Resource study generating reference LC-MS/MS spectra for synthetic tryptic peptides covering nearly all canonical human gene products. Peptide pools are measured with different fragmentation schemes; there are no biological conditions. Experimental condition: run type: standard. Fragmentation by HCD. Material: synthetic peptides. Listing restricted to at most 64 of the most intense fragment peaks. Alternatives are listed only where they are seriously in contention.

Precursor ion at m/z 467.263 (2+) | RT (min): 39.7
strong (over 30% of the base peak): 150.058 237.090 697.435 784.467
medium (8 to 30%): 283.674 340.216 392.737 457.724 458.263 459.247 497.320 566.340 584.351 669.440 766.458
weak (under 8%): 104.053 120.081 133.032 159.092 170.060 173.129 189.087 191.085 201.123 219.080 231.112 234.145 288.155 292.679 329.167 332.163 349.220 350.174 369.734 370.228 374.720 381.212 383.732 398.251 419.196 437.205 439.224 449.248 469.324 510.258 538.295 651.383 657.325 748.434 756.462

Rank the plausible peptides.
1) RLQVSLSM, probability 98%

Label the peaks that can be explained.
  104.05 imm M
  150.06 y1
  173.13 int. SL-CO
  201.12 int. SL
  219.08 y2-H2O
  237.09 y2
  283.67 b5-H2O^2
  288.16 int. SLS
  292.68 b5^2
  332.16 y3-H2O
  340.22 b6-H2O^2
  349.22 b6^2
  350.17 y3
  383.73 b7-H2O^2
  392.74 b7^2
  398.25 b3
  419.20 y4-H2O
  437.21 y4
  469.32 a4
  497.32 b4
  566.34 b5-H2O
  584.35 b5
  669.44 a6
  697.44 b6
  766.46 b7-H2O
  784.47 b7